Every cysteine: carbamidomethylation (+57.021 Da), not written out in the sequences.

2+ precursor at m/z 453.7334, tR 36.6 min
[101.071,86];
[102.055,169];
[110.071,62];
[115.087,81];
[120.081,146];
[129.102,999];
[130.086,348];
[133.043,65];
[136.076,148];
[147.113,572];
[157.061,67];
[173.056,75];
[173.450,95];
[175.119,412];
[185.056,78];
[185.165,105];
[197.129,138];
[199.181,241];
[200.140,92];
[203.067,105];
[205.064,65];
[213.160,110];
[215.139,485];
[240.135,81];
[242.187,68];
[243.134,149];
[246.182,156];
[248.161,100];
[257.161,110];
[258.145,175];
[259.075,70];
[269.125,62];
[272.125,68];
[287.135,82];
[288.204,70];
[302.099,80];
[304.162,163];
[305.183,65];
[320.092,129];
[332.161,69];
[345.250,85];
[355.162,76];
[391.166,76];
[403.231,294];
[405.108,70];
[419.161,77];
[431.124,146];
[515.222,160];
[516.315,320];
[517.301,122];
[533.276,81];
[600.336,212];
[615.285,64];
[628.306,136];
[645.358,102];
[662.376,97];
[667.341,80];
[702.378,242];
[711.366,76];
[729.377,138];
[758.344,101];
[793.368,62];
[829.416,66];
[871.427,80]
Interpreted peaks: 147.113: y1+ +K | 246.182: y2+ +V | 345.250: y3+ +V | 517.301: y5+ +GD | 243.134: b2+ +LE | 129.102: y1-H2O+ | 130.086: y1-NH3+ | 600.336: y6-CH4SO+ | 729.377: y7-CH4SO+ | 215.139: a2+ | 272.125: int GDV | 320.092: int M[Oxidation]GD | 419.161: int M[Oxidation]GDV | 102.055: E immonium
Peptide candidates: {"LEM[Oxidation]GDVVK": 0.99}
PTMs: oxidation on M3
Bonds covered: 5 of 7
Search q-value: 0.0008
Species: Fusobacterium nucleatum
Precursor neutral mass: 905.452 Da

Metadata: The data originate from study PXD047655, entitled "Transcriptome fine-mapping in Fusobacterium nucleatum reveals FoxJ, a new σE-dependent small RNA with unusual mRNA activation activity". Sample organism: Fusobacterium nucleatum subsp. nucleatum ATCC 23726. Protease: trypsin. Spectra were recorded on Orbitrap Fusion using HCD fragmentation.